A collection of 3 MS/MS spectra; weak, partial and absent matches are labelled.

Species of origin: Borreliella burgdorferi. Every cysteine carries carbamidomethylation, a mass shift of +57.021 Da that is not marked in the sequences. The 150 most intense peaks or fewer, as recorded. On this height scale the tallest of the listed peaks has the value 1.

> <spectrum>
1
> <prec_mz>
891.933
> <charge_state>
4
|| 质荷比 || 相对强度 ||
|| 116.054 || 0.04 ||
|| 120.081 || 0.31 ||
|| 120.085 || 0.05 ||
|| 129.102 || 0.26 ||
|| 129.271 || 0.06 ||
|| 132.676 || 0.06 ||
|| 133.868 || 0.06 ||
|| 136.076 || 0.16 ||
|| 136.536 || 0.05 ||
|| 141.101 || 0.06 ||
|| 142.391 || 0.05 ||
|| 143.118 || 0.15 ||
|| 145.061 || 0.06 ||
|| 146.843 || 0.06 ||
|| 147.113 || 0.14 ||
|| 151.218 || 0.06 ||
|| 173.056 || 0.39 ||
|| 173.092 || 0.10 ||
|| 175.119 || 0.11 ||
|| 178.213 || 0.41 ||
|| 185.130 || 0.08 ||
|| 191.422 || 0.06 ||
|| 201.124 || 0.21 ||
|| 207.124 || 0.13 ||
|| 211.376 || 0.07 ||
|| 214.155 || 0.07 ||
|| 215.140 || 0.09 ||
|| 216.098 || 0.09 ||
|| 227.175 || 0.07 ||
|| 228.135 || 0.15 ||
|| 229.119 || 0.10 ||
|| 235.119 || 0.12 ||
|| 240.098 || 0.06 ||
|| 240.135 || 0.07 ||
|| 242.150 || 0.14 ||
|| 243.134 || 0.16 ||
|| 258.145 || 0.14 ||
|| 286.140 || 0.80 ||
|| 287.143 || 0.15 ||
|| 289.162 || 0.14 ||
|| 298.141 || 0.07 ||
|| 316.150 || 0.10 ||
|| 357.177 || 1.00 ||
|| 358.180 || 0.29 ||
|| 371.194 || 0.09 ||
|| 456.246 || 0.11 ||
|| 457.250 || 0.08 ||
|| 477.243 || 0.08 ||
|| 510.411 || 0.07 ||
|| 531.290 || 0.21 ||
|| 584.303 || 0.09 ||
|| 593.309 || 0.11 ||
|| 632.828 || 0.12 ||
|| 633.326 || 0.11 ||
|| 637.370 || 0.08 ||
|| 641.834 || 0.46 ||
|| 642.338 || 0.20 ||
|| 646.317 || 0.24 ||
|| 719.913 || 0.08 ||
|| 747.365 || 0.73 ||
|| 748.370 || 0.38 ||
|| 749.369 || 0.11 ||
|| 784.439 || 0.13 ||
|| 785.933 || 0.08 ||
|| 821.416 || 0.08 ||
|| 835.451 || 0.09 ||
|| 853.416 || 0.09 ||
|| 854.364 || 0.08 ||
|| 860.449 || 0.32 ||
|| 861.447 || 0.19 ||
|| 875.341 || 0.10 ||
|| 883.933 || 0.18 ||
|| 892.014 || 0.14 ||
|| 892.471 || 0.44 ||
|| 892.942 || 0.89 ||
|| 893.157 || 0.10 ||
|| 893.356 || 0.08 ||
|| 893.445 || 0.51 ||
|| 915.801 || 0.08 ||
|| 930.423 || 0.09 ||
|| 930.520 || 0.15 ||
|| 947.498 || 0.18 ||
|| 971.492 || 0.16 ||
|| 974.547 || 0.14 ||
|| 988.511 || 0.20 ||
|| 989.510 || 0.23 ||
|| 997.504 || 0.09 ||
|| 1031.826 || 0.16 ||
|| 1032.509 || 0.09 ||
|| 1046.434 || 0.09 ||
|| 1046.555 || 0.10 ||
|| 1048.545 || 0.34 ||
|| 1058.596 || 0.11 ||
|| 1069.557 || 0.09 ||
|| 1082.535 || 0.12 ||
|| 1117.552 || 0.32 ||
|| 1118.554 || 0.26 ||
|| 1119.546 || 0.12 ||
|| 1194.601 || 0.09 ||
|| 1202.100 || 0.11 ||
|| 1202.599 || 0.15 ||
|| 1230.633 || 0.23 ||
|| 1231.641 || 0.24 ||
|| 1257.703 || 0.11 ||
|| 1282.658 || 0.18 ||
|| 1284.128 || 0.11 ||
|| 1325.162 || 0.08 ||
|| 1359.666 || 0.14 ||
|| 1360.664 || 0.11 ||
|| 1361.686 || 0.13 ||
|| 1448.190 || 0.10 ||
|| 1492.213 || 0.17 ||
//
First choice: unassigned

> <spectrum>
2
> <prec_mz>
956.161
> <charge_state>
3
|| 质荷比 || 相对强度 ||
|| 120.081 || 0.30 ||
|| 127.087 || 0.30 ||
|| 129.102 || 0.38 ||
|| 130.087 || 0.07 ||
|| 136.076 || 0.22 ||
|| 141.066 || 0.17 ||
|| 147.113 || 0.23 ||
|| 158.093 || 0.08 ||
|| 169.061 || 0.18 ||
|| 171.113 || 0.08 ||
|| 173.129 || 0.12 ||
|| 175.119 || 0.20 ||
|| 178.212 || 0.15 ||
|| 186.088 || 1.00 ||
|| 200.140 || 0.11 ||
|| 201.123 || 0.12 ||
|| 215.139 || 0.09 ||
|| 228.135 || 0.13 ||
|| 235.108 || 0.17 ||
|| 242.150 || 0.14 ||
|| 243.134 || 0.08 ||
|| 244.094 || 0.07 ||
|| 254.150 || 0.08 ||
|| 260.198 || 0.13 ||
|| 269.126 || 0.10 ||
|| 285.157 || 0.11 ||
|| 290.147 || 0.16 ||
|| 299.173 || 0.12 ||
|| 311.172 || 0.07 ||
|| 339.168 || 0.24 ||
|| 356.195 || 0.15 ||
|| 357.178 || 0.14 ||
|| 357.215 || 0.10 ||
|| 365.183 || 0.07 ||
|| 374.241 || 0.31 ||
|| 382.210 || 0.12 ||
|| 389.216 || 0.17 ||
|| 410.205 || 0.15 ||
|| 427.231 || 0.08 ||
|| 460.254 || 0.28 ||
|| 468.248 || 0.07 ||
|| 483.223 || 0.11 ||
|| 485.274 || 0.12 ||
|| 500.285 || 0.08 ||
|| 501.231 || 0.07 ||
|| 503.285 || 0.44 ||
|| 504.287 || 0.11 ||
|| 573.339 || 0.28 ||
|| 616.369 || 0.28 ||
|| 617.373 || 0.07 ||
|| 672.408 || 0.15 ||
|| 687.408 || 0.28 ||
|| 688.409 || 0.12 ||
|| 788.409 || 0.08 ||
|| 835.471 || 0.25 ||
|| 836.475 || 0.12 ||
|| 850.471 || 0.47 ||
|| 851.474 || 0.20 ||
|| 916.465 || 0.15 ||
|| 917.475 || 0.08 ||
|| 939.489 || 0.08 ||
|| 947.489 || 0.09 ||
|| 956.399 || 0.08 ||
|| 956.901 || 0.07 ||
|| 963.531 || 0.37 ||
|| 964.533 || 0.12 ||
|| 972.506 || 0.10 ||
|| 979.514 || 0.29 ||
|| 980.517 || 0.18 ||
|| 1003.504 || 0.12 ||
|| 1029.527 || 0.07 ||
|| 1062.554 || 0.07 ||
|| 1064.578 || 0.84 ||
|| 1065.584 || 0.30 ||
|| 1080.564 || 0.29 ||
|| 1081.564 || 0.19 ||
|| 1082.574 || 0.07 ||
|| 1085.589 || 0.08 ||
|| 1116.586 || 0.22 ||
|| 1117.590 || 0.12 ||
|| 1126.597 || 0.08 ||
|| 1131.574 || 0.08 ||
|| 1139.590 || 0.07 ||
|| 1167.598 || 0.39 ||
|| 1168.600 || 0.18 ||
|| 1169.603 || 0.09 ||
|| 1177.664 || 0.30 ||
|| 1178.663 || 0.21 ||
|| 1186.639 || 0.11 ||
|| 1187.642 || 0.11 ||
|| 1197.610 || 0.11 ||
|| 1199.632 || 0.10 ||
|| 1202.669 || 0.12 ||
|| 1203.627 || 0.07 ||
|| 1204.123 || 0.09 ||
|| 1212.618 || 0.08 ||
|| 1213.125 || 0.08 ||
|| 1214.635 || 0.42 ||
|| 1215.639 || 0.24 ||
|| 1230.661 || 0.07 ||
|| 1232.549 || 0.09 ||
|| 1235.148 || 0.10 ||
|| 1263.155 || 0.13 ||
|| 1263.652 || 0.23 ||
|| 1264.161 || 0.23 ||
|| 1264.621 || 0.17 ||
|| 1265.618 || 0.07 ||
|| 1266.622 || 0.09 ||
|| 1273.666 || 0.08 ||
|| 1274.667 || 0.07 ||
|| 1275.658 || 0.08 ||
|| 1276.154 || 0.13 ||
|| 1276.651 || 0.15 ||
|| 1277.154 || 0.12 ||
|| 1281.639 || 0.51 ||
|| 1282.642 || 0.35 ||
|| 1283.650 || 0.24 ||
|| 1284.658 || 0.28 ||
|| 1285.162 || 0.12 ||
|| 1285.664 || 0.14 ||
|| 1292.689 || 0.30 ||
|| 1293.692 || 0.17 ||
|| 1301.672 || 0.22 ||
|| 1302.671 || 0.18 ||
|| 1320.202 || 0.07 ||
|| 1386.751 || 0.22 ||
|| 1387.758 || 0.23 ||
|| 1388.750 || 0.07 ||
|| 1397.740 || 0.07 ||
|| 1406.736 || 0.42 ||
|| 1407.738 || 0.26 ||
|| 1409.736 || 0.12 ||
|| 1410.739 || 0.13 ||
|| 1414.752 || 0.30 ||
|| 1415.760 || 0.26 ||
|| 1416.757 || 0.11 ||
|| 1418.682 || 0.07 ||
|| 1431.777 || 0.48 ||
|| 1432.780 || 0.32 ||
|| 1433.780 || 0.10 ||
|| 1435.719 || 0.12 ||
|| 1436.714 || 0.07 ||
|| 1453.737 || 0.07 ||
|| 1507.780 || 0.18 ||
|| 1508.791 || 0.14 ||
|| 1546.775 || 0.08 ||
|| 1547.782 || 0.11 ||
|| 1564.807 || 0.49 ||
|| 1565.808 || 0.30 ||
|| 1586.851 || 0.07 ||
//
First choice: (ac)-ANLGAFQN(deam)RLESIKNSTEYAIENLK - 60%; else (ac)-AN(deam)LGAFQNRLESIKNSTEYAIENLK - 15%; else (ac)-ANLGAFQNRLESIKNSTEYAIENLK with an M+1 precursor - 10%; else (ac)-ANLGAFQ(deam)NRLESIKNSTEYAIENLK - 5%
Explained peaks, assuming the first: 120.081 -> imm F, 129.102 -> y1-H2O, 130.087 -> y1-NH3, 136.076 -> imm Y, 147.113 -> y1, 242.150 -> int(LGA), 260.198 -> y2, 285.157 -> int(NLG), 339.168 -> int(IEN-H2O), 356.195 -> int(NLGA), 357.178 -> int(IEN), 357.215 -> y3-NH3, 374.241 -> y3, 389.216 -> int(LGAF), 485.274 -> y4-H2O, 503.285 -> y4, 504.287 -> y4+i, 616.369 -> y5, 617.373 -> y5+i, 687.408 -> y6, 688.409 -> y6+i, 850.471 -> y7, 851.474 -> y7+i, 979.514 -> y8, 980.517 -> y8+i, 1062.554 -> y9-H2O, 1080.564 -> y9, 1081.564 -> y9+i, 1082.574 -> y9+2i, 1167.598 -> y10, 1168.600 -> y10+i, 1169.603 -> y10+2i, 1235.148 -> y21²⁺, 1263.652 -> y22²⁺, 1264.161 -> y22²⁺+i, 1264.621 -> y11-NH3, 1265.618 -> y11-NH3+i, 1266.622 -> y11-NH3+2i, 1281.639 -> y11, 1282.642 -> y11+i, 1283.650 -> y11+2i, 1284.658 -> y11+3i, 1320.202 -> y23²⁺, 1409.736 -> y12, 1410.739 -> y12+i

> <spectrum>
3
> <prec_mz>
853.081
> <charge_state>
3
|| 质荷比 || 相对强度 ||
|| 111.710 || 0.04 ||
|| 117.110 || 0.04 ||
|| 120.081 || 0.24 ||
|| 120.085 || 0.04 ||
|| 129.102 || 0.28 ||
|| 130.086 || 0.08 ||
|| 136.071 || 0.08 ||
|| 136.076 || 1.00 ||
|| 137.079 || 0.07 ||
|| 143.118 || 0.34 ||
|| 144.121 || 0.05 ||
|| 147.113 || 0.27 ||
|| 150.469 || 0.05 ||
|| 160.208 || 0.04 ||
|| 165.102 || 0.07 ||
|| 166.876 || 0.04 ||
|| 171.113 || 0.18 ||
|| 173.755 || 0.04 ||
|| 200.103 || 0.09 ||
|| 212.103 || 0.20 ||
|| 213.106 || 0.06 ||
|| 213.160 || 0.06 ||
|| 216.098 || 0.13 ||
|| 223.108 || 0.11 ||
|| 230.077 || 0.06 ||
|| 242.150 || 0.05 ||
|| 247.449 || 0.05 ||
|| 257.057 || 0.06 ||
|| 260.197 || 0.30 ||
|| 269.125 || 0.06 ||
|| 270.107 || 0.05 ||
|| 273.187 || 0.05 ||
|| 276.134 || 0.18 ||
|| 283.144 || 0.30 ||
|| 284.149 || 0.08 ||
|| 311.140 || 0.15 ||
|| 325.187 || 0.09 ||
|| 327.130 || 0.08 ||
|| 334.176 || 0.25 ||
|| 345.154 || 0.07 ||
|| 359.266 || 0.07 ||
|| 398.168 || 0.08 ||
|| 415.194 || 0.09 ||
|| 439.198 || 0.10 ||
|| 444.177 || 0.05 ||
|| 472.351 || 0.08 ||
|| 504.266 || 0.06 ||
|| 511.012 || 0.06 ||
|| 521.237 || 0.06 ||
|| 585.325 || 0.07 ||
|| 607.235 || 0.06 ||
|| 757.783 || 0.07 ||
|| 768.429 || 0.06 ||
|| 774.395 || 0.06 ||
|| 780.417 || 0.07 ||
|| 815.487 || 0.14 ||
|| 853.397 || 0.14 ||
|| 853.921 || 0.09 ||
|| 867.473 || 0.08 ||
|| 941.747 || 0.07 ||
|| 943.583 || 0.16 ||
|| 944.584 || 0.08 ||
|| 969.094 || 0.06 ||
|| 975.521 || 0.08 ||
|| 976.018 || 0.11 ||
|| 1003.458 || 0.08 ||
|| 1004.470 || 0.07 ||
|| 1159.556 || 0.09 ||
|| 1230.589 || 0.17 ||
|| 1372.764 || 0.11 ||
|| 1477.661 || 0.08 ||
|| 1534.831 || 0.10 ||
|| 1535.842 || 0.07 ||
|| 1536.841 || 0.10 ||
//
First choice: no confident match